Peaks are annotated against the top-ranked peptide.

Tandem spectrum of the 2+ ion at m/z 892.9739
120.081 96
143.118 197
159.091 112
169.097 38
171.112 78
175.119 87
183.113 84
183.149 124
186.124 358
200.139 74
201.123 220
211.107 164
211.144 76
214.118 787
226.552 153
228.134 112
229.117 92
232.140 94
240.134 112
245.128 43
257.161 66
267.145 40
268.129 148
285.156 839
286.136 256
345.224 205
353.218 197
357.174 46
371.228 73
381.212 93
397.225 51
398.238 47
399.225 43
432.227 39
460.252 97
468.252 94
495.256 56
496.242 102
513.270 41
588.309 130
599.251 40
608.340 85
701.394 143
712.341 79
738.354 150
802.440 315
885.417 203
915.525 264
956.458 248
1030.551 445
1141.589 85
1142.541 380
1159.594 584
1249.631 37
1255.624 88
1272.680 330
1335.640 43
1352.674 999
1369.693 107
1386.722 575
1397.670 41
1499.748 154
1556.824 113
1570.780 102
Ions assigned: 175.119 -> y1 | 232.140 -> y2 | 345.224 -> y3 | 460.252 -> y4 | 588.309 -> y5 | 701.394 -> y6 | 802.440 -> y7 | 915.525 -> y8 | 1030.551 -> y9 | 1159.594 -> y10 | 1272.680 -> y11 | 1386.722 -> y12 | 1556.824 -> y14 | 229.117 -> b2 | 286.136 -> b3 | 399.225 -> b4 | 513.270 -> b5 | 1141.589 -> y10-H2O | 1369.693 -> y12-NH3 | 211.107 -> b2-H2O | 268.129 -> b3-H2O | 381.212 -> b4-H2O | 495.256 -> b5-H2O | 496.242 -> b5-NH3 | 608.340 -> b6-H2O | 201.123 -> a2 | 371.228 -> a4 | 143.118 -> int(GI-CO) | 171.112 -> int(GI) | 200.139 -> int(IN-CO) | 228.134 -> int(IN) | 285.156 -> int(GIN) | 357.174 -> int(NLE) | 398.238 -> int(GINL)
Candidate: EVGINLEDLTLQDLGR
P(correct): 99%
Modified residues: none; Chemical formula: C76H129N21O28; Monoisotopic mass: 1783.9316 Da; Bond coverage: 14 of 15; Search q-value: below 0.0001; Protein match: Chaperonin GroEL (groEL, H9U9J6); Species: Fervidobacterium pennivorans; Neutral mass: 1783.933 Da; Specificity: one end was not made by the enzyme; Residues whose order the peaks leave open: E1-V2

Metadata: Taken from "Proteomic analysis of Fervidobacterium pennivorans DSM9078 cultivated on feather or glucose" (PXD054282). The sample was taken from Fervidobacterium pennivorans DSM 9078. The proteins were cleaved with trypsin. Recorded on Orbitrap Exploris 480.